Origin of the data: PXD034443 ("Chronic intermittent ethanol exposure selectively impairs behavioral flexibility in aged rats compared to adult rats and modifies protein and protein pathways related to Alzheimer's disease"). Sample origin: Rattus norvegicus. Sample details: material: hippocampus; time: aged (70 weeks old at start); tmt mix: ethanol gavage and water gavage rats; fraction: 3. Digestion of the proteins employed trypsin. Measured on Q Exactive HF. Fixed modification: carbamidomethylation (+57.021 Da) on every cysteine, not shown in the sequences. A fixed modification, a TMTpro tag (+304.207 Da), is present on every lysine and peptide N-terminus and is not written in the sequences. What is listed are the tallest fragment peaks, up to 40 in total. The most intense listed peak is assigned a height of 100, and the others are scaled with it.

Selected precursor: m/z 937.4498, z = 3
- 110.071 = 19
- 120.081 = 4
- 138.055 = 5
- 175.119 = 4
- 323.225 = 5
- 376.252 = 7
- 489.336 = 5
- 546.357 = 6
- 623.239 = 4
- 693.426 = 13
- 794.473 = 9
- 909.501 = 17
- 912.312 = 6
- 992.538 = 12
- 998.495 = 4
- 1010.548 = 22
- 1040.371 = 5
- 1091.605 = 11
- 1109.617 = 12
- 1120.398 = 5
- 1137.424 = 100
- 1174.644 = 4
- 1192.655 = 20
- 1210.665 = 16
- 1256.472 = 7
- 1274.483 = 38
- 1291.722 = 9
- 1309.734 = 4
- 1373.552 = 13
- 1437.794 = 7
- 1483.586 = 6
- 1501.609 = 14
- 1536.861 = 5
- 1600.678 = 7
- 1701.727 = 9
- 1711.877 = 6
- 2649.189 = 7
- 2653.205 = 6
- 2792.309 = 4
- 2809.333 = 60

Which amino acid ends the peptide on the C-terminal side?
The residue is arginine (R).

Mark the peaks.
[(110.07, "imm(H)"), (120.08, "imm(F)"), (175.12, "y1"), (376.25, "b1"), (489.34, "b2"), (546.36, "b3"), (623.24, "y4"), (693.43, "b4"), (794.47, "b5"), (909.50, "b6"), (912.31, "y6"), (992.54, "b7-H2O"), (1010.55, "b7"), (1040.37, "y7"), (1091.61, "b8-H2O"), (1109.62, "b8"), (1120.40, "y8-NH3"), (1137.42, "y8"), (1192.66, "b9-H2O"), (1210.67, "b9"), (1256.47, "y9-H2O"), (1274.48, "y9"), (1291.72, "b10-H2O"), (1309.73, "b10"), (1373.55, "y10"), (1437.79, "b11"), (1501.61, "y11"), (1536.86, "b12"), (1600.68, "y12"), (1701.73, "y13")]

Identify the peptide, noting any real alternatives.
- ALGFTDTVTVQVHPQCECQCR 99%

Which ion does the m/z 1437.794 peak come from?
The peak at m/z 1437.794 is the ion b11, which here means the first 11 residues (ALGFTDTVTVQ), charge 1+.

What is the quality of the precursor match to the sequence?
Calculated m/z 937.4496 implies an error of +0.2 ppm.